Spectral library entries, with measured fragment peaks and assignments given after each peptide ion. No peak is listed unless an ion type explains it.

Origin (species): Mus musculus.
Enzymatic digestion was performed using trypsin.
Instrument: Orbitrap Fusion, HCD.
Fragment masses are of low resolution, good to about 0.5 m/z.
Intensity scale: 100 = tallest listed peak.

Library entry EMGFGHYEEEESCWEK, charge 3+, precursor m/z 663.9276
129.07 <43.2%> (y1-H2O)
136.09 <61.0%> (Imm-Y)
159.08 <40.2%> (Imm-W)
233.08 <46.7%> (a2)
243.08 <26.1%> (b2-H2O)
258.16 <23.2%> (y2-H2O)
276.18 <24.5%> (y2)
411.76 <22.9%> (b7^2)
462.22 <23.2%> (y3)
565.22 <25.0%> (y4)
652.34 <60.8%> (y5)
763.48 <49.0%> (y12^2)
781.34 <40.4%> (y6)
865.58 <100.0%> (y14^2)
910.47 <32.6%> (y7)
933.42 <30.0%> (b8-H2O)
1039.47 <18.1%> (y8)
1040.45 <11.6%> (y8 M+1)
1062.41 <29.7%> (b9-H2O)
1063.33 <17.8%> (b9-H2O M+1)
1168.48 <16.3%> (y9)
1191.49 <11.7%> (b10-H2O)
1331.55 <19.3%> (y10)
1332.60 <14.3%> (y10 M+1)
Est. probability: 0.99